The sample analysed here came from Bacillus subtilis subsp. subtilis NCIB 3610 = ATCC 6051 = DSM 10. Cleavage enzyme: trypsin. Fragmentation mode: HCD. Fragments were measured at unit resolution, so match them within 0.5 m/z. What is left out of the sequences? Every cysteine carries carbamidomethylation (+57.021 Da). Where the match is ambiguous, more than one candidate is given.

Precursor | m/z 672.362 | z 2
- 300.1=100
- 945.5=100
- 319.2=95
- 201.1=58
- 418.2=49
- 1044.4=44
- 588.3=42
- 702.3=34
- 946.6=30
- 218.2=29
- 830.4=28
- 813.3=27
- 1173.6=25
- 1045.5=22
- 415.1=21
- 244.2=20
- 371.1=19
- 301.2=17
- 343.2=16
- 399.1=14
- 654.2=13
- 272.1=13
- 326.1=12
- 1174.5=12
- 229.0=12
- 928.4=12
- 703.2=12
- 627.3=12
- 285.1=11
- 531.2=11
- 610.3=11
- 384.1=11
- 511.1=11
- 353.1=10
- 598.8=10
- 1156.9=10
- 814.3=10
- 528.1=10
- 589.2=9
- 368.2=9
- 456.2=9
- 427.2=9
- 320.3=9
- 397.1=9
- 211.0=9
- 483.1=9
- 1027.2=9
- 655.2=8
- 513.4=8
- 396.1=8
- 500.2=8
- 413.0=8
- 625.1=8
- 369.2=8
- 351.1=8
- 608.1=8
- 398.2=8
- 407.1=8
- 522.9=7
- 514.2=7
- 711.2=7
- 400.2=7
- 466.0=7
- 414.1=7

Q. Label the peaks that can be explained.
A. y2+ 218.2 | y3+ 319.2 | y4+ 418.2 | y5+ 531.2 | y6+ 588.3 | y7+ 702.3 | y8+ 830.4 | y9+ 945.5 | y10+ 1044.4 | y10++ 522.9 | y11+ 1173.6 | b3+ 300.1 | b4+ 399.1 | b8+ 813.3 | y9-NH3+ 928.4 | b6-NH3+ 625.1 | a3+ 272.1 | a4+ 371.1 | y6+ isotope 589.2 | y7+ isotope 703.2 | b8+ isotope 814.3 | y9+ isotope 946.6 | y10+ isotope 1045.5 | y11+ isotope 1174.5

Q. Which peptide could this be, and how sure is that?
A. VAEVDQNGLVTAK
Confidence: very strong

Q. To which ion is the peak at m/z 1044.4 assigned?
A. For m/z 1044.4, the assignment is y10+: the last 10 residues (VDQNGLVTAK), charge 1+.

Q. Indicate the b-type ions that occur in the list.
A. b3, b4 and b8.

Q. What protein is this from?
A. Uncharacterized protein YjdB (yjdB, O31643), residues 79 to 91.